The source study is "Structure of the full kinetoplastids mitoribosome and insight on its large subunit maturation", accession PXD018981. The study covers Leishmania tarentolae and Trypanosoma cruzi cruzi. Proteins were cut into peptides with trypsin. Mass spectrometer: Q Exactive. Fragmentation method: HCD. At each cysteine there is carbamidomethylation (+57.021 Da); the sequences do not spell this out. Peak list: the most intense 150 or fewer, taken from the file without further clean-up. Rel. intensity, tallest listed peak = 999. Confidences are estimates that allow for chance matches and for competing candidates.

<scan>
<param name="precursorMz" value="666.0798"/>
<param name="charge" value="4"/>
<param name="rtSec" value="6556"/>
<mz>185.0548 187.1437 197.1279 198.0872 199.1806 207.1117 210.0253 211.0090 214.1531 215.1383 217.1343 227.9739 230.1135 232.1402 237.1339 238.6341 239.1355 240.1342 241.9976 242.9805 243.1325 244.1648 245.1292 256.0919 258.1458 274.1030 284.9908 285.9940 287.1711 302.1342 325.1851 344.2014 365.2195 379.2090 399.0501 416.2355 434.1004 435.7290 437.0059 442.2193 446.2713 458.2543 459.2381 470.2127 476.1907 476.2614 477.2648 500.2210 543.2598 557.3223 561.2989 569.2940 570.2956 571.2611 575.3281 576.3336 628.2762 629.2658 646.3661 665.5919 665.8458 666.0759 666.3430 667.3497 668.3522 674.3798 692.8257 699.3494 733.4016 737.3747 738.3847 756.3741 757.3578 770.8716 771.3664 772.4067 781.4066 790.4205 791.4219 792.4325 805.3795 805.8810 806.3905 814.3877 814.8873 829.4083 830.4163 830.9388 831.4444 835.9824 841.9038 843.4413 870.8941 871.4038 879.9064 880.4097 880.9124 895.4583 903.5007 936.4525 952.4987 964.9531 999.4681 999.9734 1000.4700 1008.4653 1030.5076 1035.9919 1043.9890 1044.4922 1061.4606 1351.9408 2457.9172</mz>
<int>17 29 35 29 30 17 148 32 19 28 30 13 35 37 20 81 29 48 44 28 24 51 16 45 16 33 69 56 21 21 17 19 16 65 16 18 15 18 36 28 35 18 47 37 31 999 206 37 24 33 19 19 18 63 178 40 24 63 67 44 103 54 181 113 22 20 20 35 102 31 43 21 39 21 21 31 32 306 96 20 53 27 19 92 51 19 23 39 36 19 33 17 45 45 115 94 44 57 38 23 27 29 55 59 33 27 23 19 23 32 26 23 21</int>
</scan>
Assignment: FGQHTKPMGREDVGSMLGSAVPFGR
Match confidence: high
Mods: none
Chemical formula: C115H181N35O34S2
Error: -1.9 ppm
Explained intensity: 61%
Bond coverage: 14 of 24
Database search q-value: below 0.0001
Source protein: Pentacotripeptide-repeat region of PRORP domain-containing protein (LtaPh_1616300, A0A640KE88)
Precursor neutral mass: 2660.290 Da
Order not fixed by the main ion series: F1-H4, P7-D12, V13-G14, G24-R25
Matched peaks: {"197.1279": "int. VP", "232.1402": "y2", "238.6341": "y4++", "239.1355": "y4++ M+1", "240.1342": "int. LGS-H2O", "245.1292": "int. ML", "258.1458": "int. LGS", "379.2090": "y3", "442.2193": "a4", "458.2543": "y4-H2O", "459.2381": "y4-NH3", "470.2127": "b4", "476.2614": "y4", "477.2648": "y4 M+1", "543.2598": "b15+++", "561.2989": "y11++", "571.2611": "b5", "575.3281": "y5", "576.3336": "y5 M+1", "646.3661": "y6", "666.0759": "parent++++", "692.8257": "b12++", "699.3494": "b6", "733.4016": "y7", "770.8716": "b14++", "771.3664": "b14++ M+1", "772.4067": "y8-H2O", "790.4205": "y8", "791.4219": "y8 M+1", "792.4325": "y8 M+2", "805.3795": "b15-H2O++", "805.8810": "b15-H2O++ M+1", "814.3877": "b15++", "814.8873": "b15++ M+1", "830.4163": "y16-H2O++", "870.8941": "b16-H2O++", "879.9064": "b16++", "880.4097": "b16++ M+1", "880.9124": "b16++ M+2", "903.5007": "y9", "936.4525": "b17++", "964.9531": "b18++", "999.4681": "b19-H2O++", "999.9734": "b19-H2O++ M+1", "1000.4700": "b19-H2O++ M+2", "1008.4653": "b19++", "1043.9890": "b20++", "1044.4922": "b20++ M+1"}